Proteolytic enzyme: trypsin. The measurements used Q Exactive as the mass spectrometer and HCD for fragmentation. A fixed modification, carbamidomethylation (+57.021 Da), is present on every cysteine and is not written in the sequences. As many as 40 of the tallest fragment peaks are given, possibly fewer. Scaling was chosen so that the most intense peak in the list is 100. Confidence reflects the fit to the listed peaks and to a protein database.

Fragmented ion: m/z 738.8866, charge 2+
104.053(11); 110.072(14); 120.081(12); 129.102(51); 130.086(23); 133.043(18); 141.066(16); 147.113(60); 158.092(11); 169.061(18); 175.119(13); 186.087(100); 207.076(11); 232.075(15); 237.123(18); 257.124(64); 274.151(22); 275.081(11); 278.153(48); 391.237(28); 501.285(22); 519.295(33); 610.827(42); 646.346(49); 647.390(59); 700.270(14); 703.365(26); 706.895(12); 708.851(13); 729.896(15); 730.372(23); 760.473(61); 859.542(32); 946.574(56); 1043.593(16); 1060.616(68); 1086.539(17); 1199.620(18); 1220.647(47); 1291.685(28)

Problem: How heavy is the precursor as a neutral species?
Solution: 1475.759 Da, calculated as (m/z − 1.00728) × 2.

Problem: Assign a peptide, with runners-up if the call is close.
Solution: ANACNSVIKQLMK (secure, 99%)

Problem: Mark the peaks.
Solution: 186.087 = b2; 1060.616 = y9; 257.124 = b3; 760.473 = y6; 147.113 = y1; 647.390 = y5; 946.574 = y8; 129.102 = y1-18; 646.346 = y11(2+); 278.153 = y2; 1220.647 = y10; 610.827 = y10(2+); 519.295 = y4; 859.542 = y7; 1291.685 = y11; 391.237 = y3; 703.365 = y12(2+); 130.086 = y1-17; 730.372 = p-17(2+); 501.285 = y4-18; 169.061 = b2-17; 1199.620 = b11; 133.043 = imm C(cam); 1086.539 = b10; 1043.593 = y9-17; 232.075 = internal AC; 700.270 = b7-17; 275.081 = internal CN; 104.053 = imm M; 158.092 = a2

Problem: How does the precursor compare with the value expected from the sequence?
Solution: Using the theoretical m/z of 738.8867, one obtains an error of -0.1 ppm.

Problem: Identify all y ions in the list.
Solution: y1, y2, y3, y4, y5, y6, y7, y8, y9, y10, y11 and y12.